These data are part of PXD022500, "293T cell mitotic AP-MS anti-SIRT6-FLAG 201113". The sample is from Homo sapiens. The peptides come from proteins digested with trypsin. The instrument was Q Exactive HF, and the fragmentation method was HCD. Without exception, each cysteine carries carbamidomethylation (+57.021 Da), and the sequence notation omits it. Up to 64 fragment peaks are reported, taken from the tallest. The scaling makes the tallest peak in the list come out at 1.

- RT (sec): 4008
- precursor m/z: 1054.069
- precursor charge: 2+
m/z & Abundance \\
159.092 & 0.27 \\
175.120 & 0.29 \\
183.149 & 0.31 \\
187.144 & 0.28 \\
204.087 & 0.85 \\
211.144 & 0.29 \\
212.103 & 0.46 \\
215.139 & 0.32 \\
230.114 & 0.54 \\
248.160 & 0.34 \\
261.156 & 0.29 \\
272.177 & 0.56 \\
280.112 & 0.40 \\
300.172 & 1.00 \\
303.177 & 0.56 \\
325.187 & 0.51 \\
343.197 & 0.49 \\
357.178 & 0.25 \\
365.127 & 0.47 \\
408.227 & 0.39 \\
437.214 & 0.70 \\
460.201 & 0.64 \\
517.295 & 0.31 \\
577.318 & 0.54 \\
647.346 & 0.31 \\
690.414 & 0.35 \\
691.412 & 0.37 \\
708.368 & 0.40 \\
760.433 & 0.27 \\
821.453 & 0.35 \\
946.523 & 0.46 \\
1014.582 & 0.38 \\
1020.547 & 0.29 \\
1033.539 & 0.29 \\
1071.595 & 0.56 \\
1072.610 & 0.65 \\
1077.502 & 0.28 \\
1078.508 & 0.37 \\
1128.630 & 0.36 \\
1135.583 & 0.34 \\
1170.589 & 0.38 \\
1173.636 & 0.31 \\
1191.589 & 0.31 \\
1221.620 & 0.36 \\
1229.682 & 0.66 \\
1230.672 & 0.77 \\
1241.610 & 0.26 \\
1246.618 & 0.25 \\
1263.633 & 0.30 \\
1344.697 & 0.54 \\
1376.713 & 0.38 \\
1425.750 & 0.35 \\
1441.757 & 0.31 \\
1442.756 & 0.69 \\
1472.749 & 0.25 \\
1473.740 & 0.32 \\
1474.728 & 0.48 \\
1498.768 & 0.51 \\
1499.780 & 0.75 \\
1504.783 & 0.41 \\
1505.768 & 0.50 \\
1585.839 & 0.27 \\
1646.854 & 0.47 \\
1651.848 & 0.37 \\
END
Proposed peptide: QTLLFGALQDAQINSVFNK - very high, 98%
PTMs: none; Monoisotopic mass: 2106.1110 Da; Explained intensity: 22%; Backbone bonds with an ion: 12 of 18; Measured neutral mass: 2106.123 Da; Stretches of unproven order: Q1-T2, G6-A7, A11-Q12, N14-V16, N18-K19
Matched peaks: 261.16 y2, 408.23 y3, 708.37 y6, 821.45 y7, 1020.55 y9, 1135.58 y10, 1263.63 y11, 1376.71 y12, 1504.78 y14, 1651.85 y15, 230.11 b2, 343.20 b3, 1246.62 y11-NH3, 212.10 b2-H2O, 325.19 b3-H2O, 357.18 internal LQD